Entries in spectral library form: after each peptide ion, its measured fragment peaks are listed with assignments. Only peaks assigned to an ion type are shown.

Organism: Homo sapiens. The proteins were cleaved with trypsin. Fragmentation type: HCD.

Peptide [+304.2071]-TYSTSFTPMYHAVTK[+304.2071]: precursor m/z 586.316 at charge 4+
110.071,534 imm H
120.081,999 imm F
136.075,554 imm Y
181.108,50 internal-HA-CO
201.105,109 internal-PM-CO
209.103,117 internal-HA
221.128,55 internal-FT-CO
229.100,163 internal-PM
249.123,59 internal-FT
273.134,75 internal-YH-CO
301.130,117 internal-YH
305.215,186 cleaved tag
308.172,44 internal-HAV
372.168,66 internal-YHA
392.164,99 internal-PMY
406.264,444 b1
430.271,169 y5²⁺
451.321,392 y1
511.801,70 y6²⁺
529.220,85 internal-PMYH
541.333,74 a2
551.319,45 b2-H2O
552.369,584 y2
569.327,418 b2
600.259,178 internal-PMYHA
625.849,201 y8²⁺
626.350,202 y8²⁺ iso1
628.362,69 a3
638.348,240 b3-H2O
651.438,419 y3
656.359,272 b3
676.373,66 y9²⁺
699.329,65 internal-PMYHAV
722.474,455 y4
739.396,186 b4-H2O
757.407,129 b4
826.427,257 b5-H2O
844.438,201 b5
859.533,188 y5
Match confidence: high